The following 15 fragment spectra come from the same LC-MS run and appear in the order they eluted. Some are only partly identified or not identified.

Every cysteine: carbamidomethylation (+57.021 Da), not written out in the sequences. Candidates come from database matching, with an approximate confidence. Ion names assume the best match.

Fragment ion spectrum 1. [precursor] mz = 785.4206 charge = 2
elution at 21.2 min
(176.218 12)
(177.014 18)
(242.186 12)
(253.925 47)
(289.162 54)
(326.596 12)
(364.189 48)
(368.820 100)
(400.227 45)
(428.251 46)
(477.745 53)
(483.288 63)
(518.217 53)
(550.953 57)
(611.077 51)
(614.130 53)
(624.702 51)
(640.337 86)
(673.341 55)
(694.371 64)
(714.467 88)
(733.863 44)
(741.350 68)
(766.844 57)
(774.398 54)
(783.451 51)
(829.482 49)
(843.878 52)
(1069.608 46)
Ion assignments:
mz,ion
714.467,y6
741.350,b7
829.482,y7
400.227,b4
Interpretation: VSGRPEDDKINLAR
Est. probability: 60%
Other candidates: none in contention

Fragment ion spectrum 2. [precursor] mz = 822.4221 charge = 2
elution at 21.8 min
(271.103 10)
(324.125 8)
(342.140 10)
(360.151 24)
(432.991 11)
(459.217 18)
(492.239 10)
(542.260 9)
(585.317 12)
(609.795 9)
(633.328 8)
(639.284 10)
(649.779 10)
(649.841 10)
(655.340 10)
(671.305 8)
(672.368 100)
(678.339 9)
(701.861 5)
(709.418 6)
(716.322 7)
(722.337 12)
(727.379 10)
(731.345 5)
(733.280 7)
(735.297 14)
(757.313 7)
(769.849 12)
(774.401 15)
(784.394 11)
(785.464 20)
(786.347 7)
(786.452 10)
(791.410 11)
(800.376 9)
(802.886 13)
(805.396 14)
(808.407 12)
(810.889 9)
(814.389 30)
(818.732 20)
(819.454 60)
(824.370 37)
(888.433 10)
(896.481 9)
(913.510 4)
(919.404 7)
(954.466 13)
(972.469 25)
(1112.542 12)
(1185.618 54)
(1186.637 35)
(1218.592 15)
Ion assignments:
mz,ion
672.368,y6
1185.618,y11
972.469,b10
360.151,b4
785.464,y7
459.217,b5
954.466,b10-H2O
271.103,b3-H2O
342.140,b4-H2O
655.340,y6-NH3
896.481,y8-NH3
731.345,b8
913.510,y8
Interpretation: SNSAVGQSQLPAQQTK
Est. probability: 90%
Other candidates: none in contention

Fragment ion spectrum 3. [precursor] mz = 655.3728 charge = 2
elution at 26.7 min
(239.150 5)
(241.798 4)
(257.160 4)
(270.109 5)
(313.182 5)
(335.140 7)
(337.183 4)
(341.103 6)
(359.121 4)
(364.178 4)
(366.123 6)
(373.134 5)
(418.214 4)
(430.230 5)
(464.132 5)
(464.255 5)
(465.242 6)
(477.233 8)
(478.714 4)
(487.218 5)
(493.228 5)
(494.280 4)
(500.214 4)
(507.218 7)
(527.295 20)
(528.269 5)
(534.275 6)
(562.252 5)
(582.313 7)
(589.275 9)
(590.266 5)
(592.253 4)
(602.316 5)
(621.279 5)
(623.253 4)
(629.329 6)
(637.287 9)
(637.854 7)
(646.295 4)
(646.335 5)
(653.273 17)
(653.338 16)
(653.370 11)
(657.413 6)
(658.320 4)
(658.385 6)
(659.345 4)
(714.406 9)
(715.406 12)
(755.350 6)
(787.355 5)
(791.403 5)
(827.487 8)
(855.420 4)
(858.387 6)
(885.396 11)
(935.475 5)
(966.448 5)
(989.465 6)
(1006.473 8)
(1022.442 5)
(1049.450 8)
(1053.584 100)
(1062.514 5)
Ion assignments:
mz,ion
1053.584,y9
527.295,y9++
714.406,y6
827.487,y7
582.313,y10-H2O++
465.242,b4-H2O
239.150,b2-H2O
337.183,b3-NH3
257.160,b2
Interpretation: KQPEIHLFAAR
Est. probability: 90%
Other candidates: none in contention

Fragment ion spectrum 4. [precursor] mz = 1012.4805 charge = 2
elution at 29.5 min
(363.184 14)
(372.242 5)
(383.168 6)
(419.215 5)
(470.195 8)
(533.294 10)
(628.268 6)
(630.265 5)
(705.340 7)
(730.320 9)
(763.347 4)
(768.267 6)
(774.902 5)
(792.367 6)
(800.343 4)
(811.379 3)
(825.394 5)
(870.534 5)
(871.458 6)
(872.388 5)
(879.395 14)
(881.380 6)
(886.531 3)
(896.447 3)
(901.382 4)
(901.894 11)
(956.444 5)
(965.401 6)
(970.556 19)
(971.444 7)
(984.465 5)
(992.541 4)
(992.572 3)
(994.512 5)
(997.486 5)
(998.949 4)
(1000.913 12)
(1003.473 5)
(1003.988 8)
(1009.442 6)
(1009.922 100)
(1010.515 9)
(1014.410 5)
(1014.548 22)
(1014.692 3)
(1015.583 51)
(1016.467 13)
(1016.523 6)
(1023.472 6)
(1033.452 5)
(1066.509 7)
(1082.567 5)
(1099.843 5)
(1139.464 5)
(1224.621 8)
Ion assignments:
mz,ion
363.184,y3
533.294,y5
470.195,b5
1224.621,y11
1003.988,precursor-NH3++
383.168,b4
628.268,b7
1023.472,y9-NH3
825.394,y7
984.465,b11
1003.473,precursor-H2O++
800.343,b9
Interpretation: ASSHSSATAALQSEYGLSEK
Est. probability: 90%
Other candidates: none in contention

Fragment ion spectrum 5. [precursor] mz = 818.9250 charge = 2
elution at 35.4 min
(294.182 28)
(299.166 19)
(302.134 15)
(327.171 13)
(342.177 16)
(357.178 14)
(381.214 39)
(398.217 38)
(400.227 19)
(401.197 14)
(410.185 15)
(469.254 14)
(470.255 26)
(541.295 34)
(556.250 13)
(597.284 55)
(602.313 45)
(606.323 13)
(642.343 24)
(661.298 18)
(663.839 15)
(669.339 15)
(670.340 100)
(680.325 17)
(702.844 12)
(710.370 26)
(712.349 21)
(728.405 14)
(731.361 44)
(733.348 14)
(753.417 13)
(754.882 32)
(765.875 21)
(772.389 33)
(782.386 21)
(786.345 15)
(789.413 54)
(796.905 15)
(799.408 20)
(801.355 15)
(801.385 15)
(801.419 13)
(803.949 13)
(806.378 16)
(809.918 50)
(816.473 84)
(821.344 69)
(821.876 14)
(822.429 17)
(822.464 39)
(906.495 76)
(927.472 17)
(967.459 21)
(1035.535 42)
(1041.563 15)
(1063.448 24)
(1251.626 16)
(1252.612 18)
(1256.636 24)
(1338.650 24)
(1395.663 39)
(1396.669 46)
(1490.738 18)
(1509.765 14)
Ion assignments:
mz,ion
906.495,y8
597.284,y5
809.918,precursor-H2O++
1396.669,y13 isotope
602.313,b6
731.361,b7
1035.535,y9
381.214,y3
1395.663,y13
754.882,y14++
294.182,y2
470.255,b5-NH3
710.370,y6
1256.636,b12
1338.650,y12
1490.738,b14
927.472,b9
1251.626,y11
357.178,b7-H2O++
Interpretation: KIGSTDEPVITDSFK
Est. probability: 99%
Other candidates: none in contention

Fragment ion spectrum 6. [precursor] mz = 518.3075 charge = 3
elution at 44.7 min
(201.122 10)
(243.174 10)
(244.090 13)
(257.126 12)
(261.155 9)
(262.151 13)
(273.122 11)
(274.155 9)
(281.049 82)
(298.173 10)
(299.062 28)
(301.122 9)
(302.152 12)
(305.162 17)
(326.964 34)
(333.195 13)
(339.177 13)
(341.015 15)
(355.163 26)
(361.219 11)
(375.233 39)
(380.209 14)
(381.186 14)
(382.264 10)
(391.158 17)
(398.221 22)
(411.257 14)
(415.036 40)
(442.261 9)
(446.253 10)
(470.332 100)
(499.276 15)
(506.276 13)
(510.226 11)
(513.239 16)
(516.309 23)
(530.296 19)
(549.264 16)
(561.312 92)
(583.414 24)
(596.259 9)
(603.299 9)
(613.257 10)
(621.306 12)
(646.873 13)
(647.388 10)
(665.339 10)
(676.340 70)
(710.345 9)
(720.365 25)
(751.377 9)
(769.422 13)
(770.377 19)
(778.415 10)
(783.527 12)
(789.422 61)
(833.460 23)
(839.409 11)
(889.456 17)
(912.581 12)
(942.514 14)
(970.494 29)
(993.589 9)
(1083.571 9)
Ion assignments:
mz,ion
470.332,y4
970.494,b8
583.414,y5
398.221,b3
770.377,b6
513.239,b4
380.209,b3-H2O
411.257,SLLP internal
381.186,HDK internal
646.873,y11++
257.126,b4++
783.527,y7
912.581,y8
510.226,HDKE internal
839.409,b7-H2O
243.174,y2-NH3
261.155,b2
1083.571,b9
Interpretation: LFHDKESLLPLLK
Est. probability: 99%
Other candidates: none in contention

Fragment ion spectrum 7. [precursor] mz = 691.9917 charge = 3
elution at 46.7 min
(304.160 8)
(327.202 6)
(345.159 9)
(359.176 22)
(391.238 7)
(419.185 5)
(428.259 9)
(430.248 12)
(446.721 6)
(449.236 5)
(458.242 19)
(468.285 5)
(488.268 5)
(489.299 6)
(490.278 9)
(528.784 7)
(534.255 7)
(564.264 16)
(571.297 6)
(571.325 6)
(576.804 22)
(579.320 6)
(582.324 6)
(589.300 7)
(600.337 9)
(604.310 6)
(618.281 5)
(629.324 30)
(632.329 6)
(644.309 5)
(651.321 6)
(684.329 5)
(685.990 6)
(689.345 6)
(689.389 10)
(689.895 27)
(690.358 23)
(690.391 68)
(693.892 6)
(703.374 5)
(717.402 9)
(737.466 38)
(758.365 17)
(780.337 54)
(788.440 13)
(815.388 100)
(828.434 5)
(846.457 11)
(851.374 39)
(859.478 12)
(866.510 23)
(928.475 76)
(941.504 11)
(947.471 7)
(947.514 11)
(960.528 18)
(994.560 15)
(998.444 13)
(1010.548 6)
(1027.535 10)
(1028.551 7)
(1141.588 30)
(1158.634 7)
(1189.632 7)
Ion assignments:
mz,ion
780.337,y7
851.374,y8
564.264,y5
998.444,y9
685.990,precursor-H2O+++
449.236,y4
Interpretation: GKLEGFLDESFASEDSQSK
Est. probability: 90%
Other candidates: none in contention

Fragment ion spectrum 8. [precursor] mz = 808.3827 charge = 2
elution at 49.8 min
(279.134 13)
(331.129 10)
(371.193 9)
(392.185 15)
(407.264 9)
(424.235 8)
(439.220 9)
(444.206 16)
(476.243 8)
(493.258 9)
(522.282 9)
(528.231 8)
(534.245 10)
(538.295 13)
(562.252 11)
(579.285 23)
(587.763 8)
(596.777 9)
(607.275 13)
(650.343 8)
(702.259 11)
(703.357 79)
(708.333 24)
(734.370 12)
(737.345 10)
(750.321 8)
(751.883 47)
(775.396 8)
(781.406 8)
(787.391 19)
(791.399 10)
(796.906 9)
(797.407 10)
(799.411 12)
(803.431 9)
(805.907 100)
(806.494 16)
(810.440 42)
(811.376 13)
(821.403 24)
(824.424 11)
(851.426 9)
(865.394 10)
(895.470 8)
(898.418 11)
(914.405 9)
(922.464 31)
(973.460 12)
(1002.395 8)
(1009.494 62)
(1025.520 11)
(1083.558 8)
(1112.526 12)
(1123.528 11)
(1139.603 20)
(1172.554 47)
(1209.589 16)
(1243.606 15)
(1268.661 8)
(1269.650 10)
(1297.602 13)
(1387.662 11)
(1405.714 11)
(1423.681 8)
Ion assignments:
mz,ion
1009.494,y8
1172.554,y9
922.464,y7
821.403,y6
708.333,y5
579.285,y4
444.206,b5
1243.606,y10
607.275,b6
562.252,y4-NH3
1387.662,y12
371.193,LEQ internal
Interpretation: LDSGAYSTLEQFER
Est. probability: 99%
Other candidates: none in contention
Probable co-eluting peptide: LPHELNVYQDIFK/2 at m/z 808.43, with y3 407.264, y9 1139.603, b10 1209.589, y10 1268.661, y11 1405.714

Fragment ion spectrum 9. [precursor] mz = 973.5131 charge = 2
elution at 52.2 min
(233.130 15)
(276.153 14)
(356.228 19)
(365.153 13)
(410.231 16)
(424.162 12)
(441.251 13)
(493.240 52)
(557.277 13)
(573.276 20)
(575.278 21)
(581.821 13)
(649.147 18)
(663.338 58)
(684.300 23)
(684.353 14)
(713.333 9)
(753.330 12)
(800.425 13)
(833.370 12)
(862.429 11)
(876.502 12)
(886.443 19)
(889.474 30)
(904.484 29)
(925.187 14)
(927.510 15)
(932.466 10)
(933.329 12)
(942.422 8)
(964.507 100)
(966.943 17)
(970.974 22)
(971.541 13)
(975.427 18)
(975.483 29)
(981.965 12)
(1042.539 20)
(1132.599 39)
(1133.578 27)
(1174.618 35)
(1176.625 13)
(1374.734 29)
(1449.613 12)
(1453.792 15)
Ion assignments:
mz,ion
964.507,precursor-H2O++
663.338,y7
493.240,y5
1132.599,y11
904.484,y9
1042.539,b9
886.443,b17++
1453.792,b13
927.510,b8
800.425,y15-NH3++
Interpretation: EVTKDQILDQLGLGSSSR
Est. probability: 90%
Other candidates: none in contention

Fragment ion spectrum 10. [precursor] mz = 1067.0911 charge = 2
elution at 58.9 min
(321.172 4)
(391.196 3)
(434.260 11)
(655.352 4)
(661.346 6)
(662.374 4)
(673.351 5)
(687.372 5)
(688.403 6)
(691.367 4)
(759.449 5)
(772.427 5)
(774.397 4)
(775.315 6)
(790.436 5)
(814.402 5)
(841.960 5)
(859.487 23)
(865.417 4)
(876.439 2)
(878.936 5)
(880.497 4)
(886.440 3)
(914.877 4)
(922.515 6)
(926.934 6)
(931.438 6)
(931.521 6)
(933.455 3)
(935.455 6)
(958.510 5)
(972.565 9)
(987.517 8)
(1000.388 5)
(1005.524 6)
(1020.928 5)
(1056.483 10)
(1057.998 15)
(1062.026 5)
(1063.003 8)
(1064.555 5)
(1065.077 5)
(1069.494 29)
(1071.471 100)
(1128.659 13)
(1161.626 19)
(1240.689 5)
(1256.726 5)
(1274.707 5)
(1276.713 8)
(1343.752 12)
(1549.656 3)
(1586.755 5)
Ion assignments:
mz,ion
859.487,y8
1161.626,b11
1128.659,y11
1343.752,y13
434.260,y4
972.565,y9
987.517,b9-H2O
1005.524,b9
790.436,b7
1274.707,b12
673.351,b6-H2O
772.427,b7-H2O
1256.726,y12
691.367,b6
321.172,y3
Interpretation: LATEYLVSQGVLPQTVLSSK
Est. probability: 90%
Other candidates: none in contention

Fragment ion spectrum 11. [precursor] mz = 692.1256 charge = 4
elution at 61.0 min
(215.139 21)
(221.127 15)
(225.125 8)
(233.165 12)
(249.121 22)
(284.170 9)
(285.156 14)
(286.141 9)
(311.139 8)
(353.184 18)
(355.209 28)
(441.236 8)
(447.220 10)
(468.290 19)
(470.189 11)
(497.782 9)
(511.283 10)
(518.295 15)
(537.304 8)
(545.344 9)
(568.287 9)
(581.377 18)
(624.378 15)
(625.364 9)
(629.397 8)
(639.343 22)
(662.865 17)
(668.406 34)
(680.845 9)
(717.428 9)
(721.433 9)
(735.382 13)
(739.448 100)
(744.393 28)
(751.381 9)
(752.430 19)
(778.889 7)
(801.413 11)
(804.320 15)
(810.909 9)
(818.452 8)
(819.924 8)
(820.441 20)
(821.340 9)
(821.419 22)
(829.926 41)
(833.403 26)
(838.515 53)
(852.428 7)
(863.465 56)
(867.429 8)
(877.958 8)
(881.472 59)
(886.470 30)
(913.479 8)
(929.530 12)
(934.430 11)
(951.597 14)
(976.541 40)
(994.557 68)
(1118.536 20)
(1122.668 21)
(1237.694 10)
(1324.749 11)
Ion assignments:
mz,ion
739.448,y7
994.557,b9
881.472,b8
863.465,b8-H2O
838.515,y8
829.926,y16++
976.541,b9-H2O
668.406,y6
886.470,y17++
355.209,y3
744.393,y14++
821.419,y16-NH3++
215.139,a2
1122.668,y11
468.290,y4
581.377,y5
353.184,b3-H2O
662.865,y13++
951.597,y9
285.156,IGN internal
735.382,y14-H2O++
801.413,y15++
1237.694,y12
497.782,b9++
721.433,y7-H2O
284.170,y2
877.958,y17-NH3++
225.125,b2-H2O
441.236,b8++
Interpretation: ELQGKPDLIIGNYSDGNLVASLLAHK
Est. probability: 99%
Other candidates: none in contention

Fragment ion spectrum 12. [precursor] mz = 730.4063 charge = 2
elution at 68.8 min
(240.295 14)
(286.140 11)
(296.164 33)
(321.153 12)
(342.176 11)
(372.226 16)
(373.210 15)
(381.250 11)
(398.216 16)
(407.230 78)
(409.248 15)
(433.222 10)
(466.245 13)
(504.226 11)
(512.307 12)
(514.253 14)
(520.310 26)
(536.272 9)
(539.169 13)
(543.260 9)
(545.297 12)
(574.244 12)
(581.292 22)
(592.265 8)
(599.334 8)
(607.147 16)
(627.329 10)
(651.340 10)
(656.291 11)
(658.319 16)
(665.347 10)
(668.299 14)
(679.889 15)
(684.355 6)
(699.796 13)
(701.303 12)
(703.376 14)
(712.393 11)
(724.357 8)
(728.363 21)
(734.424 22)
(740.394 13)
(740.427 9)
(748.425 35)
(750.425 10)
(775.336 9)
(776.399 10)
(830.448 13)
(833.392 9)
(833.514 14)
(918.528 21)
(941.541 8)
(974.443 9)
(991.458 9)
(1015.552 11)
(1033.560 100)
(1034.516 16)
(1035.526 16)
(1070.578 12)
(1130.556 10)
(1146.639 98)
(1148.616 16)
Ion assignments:
mz,ion
1033.560,y9
1146.639,y10
407.230,y3
748.425,y6
296.164,b3-H2O
520.310,y4
581.292,b6-H2O
918.528,y8
409.248,b4-H2O
712.393,b7
1015.552,y9-H2O
286.140,IDG internal
Interpretation: EAIIDGLLDLPYK
Est. probability: 99%
Other candidates: none in contention

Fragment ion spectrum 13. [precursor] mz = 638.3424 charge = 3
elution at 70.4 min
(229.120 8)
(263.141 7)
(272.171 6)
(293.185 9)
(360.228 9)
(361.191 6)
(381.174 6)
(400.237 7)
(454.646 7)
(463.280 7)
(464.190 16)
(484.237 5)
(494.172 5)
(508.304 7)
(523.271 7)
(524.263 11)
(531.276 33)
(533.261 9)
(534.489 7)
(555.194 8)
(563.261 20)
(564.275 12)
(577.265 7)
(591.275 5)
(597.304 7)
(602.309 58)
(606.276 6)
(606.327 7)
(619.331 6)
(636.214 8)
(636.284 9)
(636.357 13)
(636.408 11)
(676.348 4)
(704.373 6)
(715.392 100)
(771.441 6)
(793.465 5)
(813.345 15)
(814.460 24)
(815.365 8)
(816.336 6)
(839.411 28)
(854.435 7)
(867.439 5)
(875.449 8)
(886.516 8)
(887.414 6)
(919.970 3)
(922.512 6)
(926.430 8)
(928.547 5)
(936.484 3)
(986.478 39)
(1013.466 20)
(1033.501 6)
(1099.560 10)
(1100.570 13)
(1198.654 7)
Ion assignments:
mz,ion
715.392,y6
602.309,y5
986.478,b7
531.276,y4
839.411,b6
814.460,y7
563.261,b4
464.190,b3
1100.570,b8 isotope
1099.560,b8
360.228,FLV internal
263.141,YV internal
272.171,y2
676.348,b5
Interpretation: YHYVLYFLVLAMQPR
Est. probability: 99%
Other candidates: none in contention

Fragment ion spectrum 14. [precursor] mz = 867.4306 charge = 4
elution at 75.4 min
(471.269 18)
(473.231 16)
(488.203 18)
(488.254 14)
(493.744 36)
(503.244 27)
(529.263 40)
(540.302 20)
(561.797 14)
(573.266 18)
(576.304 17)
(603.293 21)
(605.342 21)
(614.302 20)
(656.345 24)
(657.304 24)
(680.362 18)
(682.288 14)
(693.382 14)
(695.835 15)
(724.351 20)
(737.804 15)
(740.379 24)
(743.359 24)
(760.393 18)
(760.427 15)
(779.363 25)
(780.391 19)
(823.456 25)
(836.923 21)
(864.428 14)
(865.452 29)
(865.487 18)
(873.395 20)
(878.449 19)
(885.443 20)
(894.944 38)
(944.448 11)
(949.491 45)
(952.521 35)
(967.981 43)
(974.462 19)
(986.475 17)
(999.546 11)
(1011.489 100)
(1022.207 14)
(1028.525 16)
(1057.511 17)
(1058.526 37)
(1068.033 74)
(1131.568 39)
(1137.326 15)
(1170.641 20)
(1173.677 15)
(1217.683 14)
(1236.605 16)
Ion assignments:
mz,ion
1011.489,y17++
1068.033,y18++
967.981,y16++
529.263,b10++
493.744,b9++
865.452,y22+++
823.456,y7
605.342,y5
836.923,y14++
885.443,y15-H2O++
873.395,b8
780.391,y13++
986.475,b9
1057.511,b10
Interpretation: SENKDDALLAFQISFDLVENEHQAFLMSVR
Est. probability: 90%
Other candidates: none in contention

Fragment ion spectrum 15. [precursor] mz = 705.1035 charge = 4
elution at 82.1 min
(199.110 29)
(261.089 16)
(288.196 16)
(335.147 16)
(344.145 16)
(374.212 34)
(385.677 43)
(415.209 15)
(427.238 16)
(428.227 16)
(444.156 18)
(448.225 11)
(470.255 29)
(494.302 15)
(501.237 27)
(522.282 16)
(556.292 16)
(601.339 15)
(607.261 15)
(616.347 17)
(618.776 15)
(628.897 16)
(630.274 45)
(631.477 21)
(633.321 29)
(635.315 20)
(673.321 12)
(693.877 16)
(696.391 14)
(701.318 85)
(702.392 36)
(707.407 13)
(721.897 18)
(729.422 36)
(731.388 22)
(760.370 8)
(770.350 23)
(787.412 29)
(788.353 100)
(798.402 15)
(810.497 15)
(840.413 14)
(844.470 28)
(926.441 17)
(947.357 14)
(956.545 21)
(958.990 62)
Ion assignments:
mz,ion
788.353,b7
701.318,b6
958.990,y16++
630.274,b5
385.677,b7-H2O++
633.321,y5
787.412,y13++
501.237,b4
770.350,b7-H2O
721.897,y12++
261.089,ME internal
344.145,IDD internal
415.209,y3
673.321,a6
Interpretation: RQSEEASIDDLMELVQQIVAFHMK
Est. probability: 90%
Other candidates: none in contention

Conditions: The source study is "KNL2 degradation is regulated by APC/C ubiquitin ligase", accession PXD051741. Sample from Arabidopsis thaliana. Recorded for this sample: extract: IgG bead affinity purification, in-gel tryptic digest. For digestion, trypsin was used. Recorded on maXis.